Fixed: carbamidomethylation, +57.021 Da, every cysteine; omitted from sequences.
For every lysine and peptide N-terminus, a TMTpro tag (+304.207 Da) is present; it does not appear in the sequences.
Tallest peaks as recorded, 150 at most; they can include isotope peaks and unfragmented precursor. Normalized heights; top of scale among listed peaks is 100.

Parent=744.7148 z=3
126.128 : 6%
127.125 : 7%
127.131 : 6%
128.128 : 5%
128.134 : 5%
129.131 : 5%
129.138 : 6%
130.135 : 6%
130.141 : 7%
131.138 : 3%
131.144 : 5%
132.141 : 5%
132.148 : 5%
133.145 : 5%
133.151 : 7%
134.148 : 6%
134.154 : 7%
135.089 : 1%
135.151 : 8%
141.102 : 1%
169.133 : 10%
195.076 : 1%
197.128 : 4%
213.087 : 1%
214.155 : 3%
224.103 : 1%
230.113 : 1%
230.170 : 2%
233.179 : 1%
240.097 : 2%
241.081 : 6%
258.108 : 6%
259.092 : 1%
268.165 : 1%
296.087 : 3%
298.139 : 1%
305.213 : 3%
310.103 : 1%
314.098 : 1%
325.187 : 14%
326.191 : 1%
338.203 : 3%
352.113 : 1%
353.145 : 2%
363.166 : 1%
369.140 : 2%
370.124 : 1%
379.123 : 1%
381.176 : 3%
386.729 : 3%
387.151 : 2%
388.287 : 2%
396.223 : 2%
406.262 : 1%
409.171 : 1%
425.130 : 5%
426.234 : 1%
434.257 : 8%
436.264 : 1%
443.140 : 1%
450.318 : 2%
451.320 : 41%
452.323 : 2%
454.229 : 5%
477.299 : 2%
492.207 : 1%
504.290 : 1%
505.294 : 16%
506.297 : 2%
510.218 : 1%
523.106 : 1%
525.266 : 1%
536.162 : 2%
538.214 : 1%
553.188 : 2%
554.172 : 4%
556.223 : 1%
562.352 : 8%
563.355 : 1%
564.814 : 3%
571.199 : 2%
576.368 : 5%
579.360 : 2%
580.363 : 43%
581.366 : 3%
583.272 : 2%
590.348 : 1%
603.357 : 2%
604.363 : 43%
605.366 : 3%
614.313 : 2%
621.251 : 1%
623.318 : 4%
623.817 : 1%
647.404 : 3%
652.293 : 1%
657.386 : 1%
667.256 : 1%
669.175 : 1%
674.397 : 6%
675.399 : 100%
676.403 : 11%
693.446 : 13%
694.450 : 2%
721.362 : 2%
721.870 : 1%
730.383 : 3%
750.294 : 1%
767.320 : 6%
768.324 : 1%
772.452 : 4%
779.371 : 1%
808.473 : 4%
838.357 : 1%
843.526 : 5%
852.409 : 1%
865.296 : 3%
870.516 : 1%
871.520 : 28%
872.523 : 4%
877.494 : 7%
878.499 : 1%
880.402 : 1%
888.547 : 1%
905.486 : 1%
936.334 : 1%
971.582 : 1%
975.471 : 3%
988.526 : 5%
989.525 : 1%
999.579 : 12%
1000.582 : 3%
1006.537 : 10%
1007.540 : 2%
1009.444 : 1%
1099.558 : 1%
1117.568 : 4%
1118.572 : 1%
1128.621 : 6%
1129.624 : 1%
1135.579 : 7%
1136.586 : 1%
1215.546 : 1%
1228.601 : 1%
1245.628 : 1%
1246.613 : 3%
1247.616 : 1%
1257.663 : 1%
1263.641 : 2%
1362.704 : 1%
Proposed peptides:
- EAVAPVQEES[+79.9663]DLEK (very strong, 99%)
Formula: C81[13C]14H157N18[15N]4O36P; Calculated mass: 2231.1220 Da; Mass error: +0.3 ppm; Matched intensity: 82%; Cleavages seen: 13 of 13; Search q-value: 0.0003; Protein match: Cytoplasmic dynein 1 intermediate chain 2 (DYNC1I2, Q13409); Observed mass: 2231.123 Da; Residues the ladder does not order: none
Matched peaks: reporter ion = 126.13; reporter ion = 127.13; reporter ion = 127.13; reporter ion = 128.13; reporter ion = 128.13; reporter ion = 129.13; reporter ion = 129.14; reporter ion = 130.14; reporter ion = 130.14; reporter ion = 131.14; reporter ion = 131.14; reporter ion = 132.14; reporter ion = 132.15; reporter ion = 133.15; reporter ion = 133.15; reporter ion = 134.15; reporter ion = 134.15; reporter ion = 135.15; int(PV-CO) = 169.13; int(PV) = 197.13; int(QE-CO) = 230.11; int(QE-H2O) = 240.10; int(EE-H2O) = 241.08; int(QE) = 258.11; int(EE) = 259.09; int(VAP) = 268.17; tag ion = 305.21; int(PVQ) = 325.19; int(PVQ) isotope = 326.19; int(QEE-H2O) = 369.14; int(QEE) = 387.15; y_4-NH3++ = 396.22; a_1 = 406.26; b_1 = 434.26; y_1 = 451.32; y_1 isotope = 452.32; int(PVQE) = 454.23; a_2 = 477.30; b_2 = 505.29; b_2 isotope = 506.30; y_2-H2O = 562.35; y_2-H2O isotope = 563.36; a_3 = 576.37; y_2 = 580.36; y_2 isotope = 581.37; int(PVQEE) = 583.27; b_3 = 604.36; b_3 isotope = 605.37; a_4 = 647.40; b_4-H2O = 657.39; b_4 = 675.40; b_4 isotope = 676.40; y_3 = 693.45; y_3 isotope = 694.45; y_10-H3PO4++ = 730.38; b_5 = 772.45; y_10++ = 779.37; y_4 = 808.47; a_6 = 843.53; b_6 = 871.52; b_6 isotope = 872.52; y_5-H3PO4 = 877.49; y_5-H3PO4 isotope = 878.50; a_7 = 971.58; y_5 = 975.47; b_7 = 999.58; b_7 isotope = 1000.58; y_6-H3PO4 = 1006.54; y_6-H3PO4 isotope = 1007.54; b_8 = 1128.62; b_8 isotope = 1129.62; y_7-H3PO4 = 1135.58; y_7-H3PO4 isotope = 1136.59; y_7-H2O = 1215.55; b_9 = 1257.66; y_8-H3PO4 = 1263.64; y_9-H3PO4 = 1362.70

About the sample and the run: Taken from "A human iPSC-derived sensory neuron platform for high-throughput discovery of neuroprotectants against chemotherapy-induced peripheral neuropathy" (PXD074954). The sample derives from Homo sapiens. The sample: run type: fraction series; extract: Fe-NTA phosphopeptide enrichment; fraction: 7. The digesting enzyme was trypsin. Instrument: Orbitrap Ascend (fragmentation by HCD).